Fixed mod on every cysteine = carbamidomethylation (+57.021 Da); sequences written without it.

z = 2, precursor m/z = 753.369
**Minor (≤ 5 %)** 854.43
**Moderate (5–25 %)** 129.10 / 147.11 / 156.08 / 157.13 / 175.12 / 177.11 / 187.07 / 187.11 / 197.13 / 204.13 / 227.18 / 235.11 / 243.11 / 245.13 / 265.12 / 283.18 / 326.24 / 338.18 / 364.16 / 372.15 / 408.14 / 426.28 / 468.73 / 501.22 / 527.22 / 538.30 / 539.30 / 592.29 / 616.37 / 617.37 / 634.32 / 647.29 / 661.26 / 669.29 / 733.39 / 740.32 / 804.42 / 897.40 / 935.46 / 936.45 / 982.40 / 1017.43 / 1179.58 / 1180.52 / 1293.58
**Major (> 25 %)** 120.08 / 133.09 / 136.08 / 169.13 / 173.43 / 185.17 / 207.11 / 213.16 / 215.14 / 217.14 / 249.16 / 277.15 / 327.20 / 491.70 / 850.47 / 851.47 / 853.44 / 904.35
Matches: {"VILYLNECHCGK": 0.99}
Modified residues: only the fixed ones | Explained intensity: 24% | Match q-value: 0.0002 | Observed mass: 1504.723 Da
Peak labels:
y1 +K 147.11
y2 +G 204.13
y3 +C 364.16
y4 +H 501.22
y5 +C 661.26
y7 +NE 904.35
y8 +L 1017.43
y10 +LY 1293.58
y10++ 647.29
b2 +VI 213.16
b3 +L 326.24
y1-H2O 129.10
y2-NH3 187.11
a2 185.17
immonium Y 136.08

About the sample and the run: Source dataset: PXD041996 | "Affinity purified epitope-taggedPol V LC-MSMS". Sample: Arabidopsis thaliana. The sample: strain: T87 cell line; material: cultured cells; genotype: stably expressing 3xFLAG-10xHis-NRPE1 and GFP; extract: anti-FLAG affinity purified Pol V complex; medium: JPL3 medium. For digestion, trypsin was used. The peptide ions were fragmented by HCD; the mass spectrometer was Q Exactive.